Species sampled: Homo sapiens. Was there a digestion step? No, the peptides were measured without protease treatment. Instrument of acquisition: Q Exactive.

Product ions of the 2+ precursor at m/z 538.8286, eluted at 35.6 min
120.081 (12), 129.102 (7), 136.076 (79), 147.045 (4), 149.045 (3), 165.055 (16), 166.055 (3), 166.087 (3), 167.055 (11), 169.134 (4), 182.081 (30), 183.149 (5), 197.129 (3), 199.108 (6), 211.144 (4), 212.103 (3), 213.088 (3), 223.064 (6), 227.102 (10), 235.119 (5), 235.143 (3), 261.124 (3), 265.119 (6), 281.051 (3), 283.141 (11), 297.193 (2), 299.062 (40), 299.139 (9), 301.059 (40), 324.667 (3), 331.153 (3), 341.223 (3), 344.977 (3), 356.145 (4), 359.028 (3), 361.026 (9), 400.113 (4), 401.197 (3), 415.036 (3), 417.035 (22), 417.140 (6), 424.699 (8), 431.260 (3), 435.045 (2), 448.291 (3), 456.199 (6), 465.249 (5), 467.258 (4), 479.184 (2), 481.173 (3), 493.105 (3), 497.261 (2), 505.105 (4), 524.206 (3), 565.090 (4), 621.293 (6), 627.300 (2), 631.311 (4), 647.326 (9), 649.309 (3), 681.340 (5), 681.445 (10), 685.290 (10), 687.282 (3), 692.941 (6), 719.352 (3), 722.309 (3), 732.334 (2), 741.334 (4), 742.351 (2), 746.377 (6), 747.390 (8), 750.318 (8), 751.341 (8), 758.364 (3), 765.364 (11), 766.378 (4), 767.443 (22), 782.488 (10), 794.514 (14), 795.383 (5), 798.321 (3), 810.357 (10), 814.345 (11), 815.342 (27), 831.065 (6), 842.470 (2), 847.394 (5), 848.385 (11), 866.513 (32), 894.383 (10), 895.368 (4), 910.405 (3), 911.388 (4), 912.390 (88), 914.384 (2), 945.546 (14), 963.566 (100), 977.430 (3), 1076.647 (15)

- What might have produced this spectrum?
  LPVSRIKTY
How sure: 98%

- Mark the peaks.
  136.076	immonium Y
182.081	y1
183.149	a2
211.144	b2
265.119	y2-H2O
448.291	b8++
681.445	internal PVSRIK
767.443	y6
866.513	y7
945.546	y8-H2O
963.566	y8
1076.647	precursor

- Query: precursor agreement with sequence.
  Expected m/z 538.8268; deviation +3.4 ppm.

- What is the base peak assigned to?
  The annotation at m/z 963.566 is y8, which stands for the last 8 residues (PVSRIKTY), charge 1+.

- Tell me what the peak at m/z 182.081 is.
  m/z 182.081 corresponds to y1, i.e. the last residue (Y), charge 1+.